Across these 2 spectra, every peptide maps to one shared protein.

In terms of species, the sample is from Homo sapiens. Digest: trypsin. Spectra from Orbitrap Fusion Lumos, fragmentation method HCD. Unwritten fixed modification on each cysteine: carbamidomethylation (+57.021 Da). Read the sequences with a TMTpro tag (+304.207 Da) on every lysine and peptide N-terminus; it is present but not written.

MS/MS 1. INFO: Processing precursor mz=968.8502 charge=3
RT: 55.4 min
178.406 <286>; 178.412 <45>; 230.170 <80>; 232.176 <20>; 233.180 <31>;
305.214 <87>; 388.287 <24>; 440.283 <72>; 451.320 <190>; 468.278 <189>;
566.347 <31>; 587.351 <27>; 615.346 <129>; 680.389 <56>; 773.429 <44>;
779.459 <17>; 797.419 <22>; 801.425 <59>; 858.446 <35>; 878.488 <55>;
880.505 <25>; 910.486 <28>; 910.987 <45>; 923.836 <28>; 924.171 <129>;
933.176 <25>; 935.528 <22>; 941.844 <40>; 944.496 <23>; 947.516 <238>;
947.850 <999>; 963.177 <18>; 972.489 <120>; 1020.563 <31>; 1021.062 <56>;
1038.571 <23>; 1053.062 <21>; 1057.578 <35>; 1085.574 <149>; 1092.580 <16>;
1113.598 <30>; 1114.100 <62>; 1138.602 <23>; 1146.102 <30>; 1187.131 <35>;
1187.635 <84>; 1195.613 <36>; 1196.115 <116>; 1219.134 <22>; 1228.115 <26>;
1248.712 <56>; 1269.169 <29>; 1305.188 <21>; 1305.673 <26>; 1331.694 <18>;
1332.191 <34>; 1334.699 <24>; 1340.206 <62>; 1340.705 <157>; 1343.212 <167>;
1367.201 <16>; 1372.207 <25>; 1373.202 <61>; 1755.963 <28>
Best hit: YFWGNLPGM[+15.9949]NRPLASTVNDK - 99%
Interpreted peaks: p-CH4SO 3+ at 947.516, y1 at 451.320, b1 at 468.278, b6 at 1085.574, b2 at 615.346, b5 at 972.489, tag ion at 305.214, y19-CH4SO 2+ iso1 at 1187.635, a1 at 440.283, b3 at 801.425, y3 at 680.389, y9 at 1248.712, y14-CH4SO 2+ at 878.488, y14 2+ iso1 at 910.987, a3 at 773.429, y19-CH4SO 2+ at 1187.131, b4 at 858.446, a6 at 1057.578, y7-H2O at 1020.563, y2 at 566.347, y14 2+ at 910.486, y14-CH4SO at 1755.963, a2 at 587.351, y5 at 880.505, a5 at 944.496, y7 at 1038.571, y19 2+ at 1219.134, p-NH3 3+ at 963.177, y4 at 779.459

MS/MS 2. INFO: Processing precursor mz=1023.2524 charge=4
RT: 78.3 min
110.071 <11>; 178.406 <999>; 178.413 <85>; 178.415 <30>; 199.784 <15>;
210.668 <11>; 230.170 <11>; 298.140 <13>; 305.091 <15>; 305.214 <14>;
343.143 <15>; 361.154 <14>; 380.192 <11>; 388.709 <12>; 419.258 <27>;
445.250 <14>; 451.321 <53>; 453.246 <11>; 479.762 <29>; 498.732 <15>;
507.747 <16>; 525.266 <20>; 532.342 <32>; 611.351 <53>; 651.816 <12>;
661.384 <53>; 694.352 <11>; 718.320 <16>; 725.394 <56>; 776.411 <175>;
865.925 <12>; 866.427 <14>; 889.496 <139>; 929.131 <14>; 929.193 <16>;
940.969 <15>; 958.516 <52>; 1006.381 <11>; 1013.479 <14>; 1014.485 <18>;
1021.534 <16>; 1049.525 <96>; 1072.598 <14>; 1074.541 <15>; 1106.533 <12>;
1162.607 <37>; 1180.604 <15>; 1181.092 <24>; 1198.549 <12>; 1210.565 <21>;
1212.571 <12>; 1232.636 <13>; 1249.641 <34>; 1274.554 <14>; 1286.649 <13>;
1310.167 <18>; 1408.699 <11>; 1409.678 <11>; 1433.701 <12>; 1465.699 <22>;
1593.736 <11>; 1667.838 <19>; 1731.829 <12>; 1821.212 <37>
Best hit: NIEDICISCGSLNVTLEHPLFVGGM[+15.9949]CQNCK - 99%
Interpreted peaks: b4 at 776.411, b5 at 889.496, b6 at 1049.525, y3 at 725.394, b3 at 661.384, y1 at 451.321, y2 at 611.351, b7 at 1162.607, b8 at 1249.641, b2 at 532.342, b1 at 419.258, y8-CH4SO at 1210.565, y24 3+ at 1014.485, a6 at 1021.534, internal CIS-H2O at 343.143, internal SCG at 305.091, y5-NH3 2+ at 498.732, internal CIS at 361.154, y12 2+ iso1 at 866.427, y8 at 1274.554, y5 at 1013.479, tag ion at 305.214, y12 2+ at 865.925, internal LEH at 380.192, b9 at 1409.678, Imm-H at 110.071

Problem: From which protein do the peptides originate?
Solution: DNA (cytosine-5)-methyltransferase 3A (DNMT3A, Q9Y6K1).

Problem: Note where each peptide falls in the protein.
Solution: NIEDICISCGSLNVTLEHPLFVGGMCQNCK (489-518), YFWGNLPGMNRPLASTVNDK (793-812).

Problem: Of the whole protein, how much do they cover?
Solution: 5% of the sequence (50 out of 912 residues).